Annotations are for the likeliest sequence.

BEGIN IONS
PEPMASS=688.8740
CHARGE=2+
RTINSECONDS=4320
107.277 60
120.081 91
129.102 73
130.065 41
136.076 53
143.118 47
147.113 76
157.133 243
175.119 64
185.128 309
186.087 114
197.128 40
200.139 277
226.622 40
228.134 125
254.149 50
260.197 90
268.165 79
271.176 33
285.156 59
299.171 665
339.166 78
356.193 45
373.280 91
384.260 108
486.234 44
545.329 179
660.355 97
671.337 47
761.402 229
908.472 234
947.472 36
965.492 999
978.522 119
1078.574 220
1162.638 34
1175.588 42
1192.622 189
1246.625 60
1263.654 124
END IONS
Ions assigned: 147.11 [y1 +K], 260.20 [y2 +L], 373.28 [y3 +L], 545.33 [y5 +GD], 660.36 [y6 +D], 761.40 [y7 +T], 908.47 [y8 +F], 965.49 [y9 +G], 1078.57 [y10 +L], 1192.62 [y11 +N], 1263.65 [y12 +A], 185.13 [b2 +IA], 299.17 [b3 +N], 129.10 [y1-H2O], 1175.59 [y11-NH3], 1246.63 [y12-NH3], 157.13 [a2], 271.18 [a3], 186.09 [int. AN], 200.14 [int. NL-CO], 228.13 [int. NL], 285.16 [int. NLG], 356.19 [int. ANLG], 120.08 [imm. F]
Sequences that fit:
  IANLGFTDGDLLK: 0.99
Chemical formula: C62H101N15O20 | Monoisotopic mass: 1375.7347 Da | Precursor mass error: -0.9 ppm | Share of listed intensity explained: 83% | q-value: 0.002 | Protein's organism: Sus scrofa | Specificity: one end was not made by the enzyme | Residues whose order the peaks leave open: G9-D10

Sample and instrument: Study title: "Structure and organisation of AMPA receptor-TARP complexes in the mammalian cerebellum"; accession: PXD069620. Source species: Sus scrofa domesticus. Experimental condition: material: cerebellar synaptosome AMPA receptor complexes; treatment: GluA4 nanobody (Nb74) pull-down. The peptides come from proteins digested with trypsin. Measured on Q Exactive Plus (HCD).